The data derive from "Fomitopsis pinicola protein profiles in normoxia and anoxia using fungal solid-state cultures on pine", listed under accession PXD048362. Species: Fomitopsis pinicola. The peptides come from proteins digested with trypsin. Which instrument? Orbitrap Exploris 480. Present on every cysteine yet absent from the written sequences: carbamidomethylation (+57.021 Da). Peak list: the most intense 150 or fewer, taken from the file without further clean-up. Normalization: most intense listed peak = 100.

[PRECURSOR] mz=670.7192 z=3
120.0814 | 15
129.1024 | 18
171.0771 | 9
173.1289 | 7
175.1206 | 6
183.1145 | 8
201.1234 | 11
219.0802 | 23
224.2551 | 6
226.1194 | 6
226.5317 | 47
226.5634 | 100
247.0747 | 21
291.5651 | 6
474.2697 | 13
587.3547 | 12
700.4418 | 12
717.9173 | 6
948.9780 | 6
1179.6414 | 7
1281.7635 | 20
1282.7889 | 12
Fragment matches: a2 at 219.0802; b2 at 247.0747; y12 at 1281.7635; y4 at 474.2697; y6 at 700.4418; y5 at 587.3547; b12-H2O at 1179.6414; y1 at 175.1206
Candidate: DMAGLLKPQAATLLIGEIR
Confidence: 0.90
Modifications: none; Calculated monoisotopic mass: 2009.1343 Da; Error: +0.7 ppm; Matched intensity: 31%; Bond coverage: 6 of 18; Source protein: Pyruvate carboxylase (FOMPIDRAFT_1023509, S8FHS0); Order not shown by the fragments: D1-M2, A3-K7, P8-L13, G16-I18